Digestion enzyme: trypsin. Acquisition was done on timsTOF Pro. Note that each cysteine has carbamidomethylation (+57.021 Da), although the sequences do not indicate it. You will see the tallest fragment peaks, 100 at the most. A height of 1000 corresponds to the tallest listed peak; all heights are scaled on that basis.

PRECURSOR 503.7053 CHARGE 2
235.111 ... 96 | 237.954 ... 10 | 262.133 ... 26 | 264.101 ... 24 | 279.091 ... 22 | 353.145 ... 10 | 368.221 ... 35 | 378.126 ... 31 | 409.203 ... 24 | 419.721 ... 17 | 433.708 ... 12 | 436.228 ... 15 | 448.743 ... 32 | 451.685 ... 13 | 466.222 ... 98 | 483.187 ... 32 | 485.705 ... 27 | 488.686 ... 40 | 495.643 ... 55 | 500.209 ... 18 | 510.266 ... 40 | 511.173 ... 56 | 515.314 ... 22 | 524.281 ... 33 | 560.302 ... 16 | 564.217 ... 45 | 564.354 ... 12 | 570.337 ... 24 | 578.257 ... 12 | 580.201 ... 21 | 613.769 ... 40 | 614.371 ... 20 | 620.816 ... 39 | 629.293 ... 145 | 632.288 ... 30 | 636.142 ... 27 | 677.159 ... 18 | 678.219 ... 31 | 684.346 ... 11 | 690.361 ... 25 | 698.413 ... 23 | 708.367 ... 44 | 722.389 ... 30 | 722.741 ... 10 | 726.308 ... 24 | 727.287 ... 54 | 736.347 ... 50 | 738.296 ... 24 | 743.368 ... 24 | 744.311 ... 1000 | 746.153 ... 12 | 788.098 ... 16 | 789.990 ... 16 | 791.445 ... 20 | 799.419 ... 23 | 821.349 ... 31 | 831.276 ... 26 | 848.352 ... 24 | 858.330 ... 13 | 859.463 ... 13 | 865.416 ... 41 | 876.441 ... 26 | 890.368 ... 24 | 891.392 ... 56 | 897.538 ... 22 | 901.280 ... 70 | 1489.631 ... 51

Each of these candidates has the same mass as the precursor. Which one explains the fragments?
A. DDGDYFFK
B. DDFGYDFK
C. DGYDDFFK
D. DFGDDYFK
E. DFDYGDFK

Answer: E
Matched b and y fragment ions: 1 for A, 4 for B, 1 for C, 2 for D and 6 for E.

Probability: 0.99
Identified fragments:
a(2)	235.111
b(3)	378.126
y(3)	409.203
y(4)	466.222
b(5)-H2O	580.201
y(5)	629.293
y(6)-H2O	726.308
y(6)-NH3	727.287
y(6)	744.311
y(7)	891.392